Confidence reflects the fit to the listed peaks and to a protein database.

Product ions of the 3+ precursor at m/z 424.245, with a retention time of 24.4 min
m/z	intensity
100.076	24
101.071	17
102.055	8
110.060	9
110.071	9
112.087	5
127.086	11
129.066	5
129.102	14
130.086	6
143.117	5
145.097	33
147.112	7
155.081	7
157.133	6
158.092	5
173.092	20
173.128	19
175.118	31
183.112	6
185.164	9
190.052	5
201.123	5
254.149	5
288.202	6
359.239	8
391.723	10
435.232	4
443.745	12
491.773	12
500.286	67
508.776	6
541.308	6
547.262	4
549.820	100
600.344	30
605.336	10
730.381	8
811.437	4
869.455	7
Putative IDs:
#1 ATVIRENQAIR (very high, 99%)
Elemental formula: C53H95N19O17; Monoisotopic mass: 1269.7153 Da; Matched intensity: 75%; From protein: Major vault protein (MVP, A0A671WGR6); Position in protein: 178-188; Protein's organism: Sparus aurata; Observed mass: 1269.713 Da; Residues the ladder does not order: E6-Q8
Peak assignments: y9(2+) 549.820, y8(2+) 500.286, a2 145.097, y1 175.118, y10(2+) 600.344, b2 173.092, internal TV-CO 173.128, imm(Q) 101.071, y7(2+) 443.745, y8-NH3(2+) 491.773, y3 359.239, imm(E) 102.055, y6 730.381, y7-NH3 869.455, b2-H2O 155.081, internal TV-H2O 183.112, y2 288.202, y9-NH3(2+) 541.308, y1-NH3 158.092, internal TV 201.123, b3-H2O 254.149, imm(R-NH3) 112.087, y7-NH3(2+) 435.232

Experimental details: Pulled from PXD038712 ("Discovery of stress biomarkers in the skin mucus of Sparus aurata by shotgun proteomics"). Species: Sparus aurata. Skin mucus diluted, solubilised with DTT/EDTA buffer, cleaned up with a 2D clean-up kit, SP3 preparation, trypsin/LysC digestion; nanoLC C18 (50 cm) on Q Exactive, positive DDA top-10 HCD. The sample: material: skin mucus; treatment: hypoxia. Digestion of the proteins employed trypsin. Acquired on Q Exactive.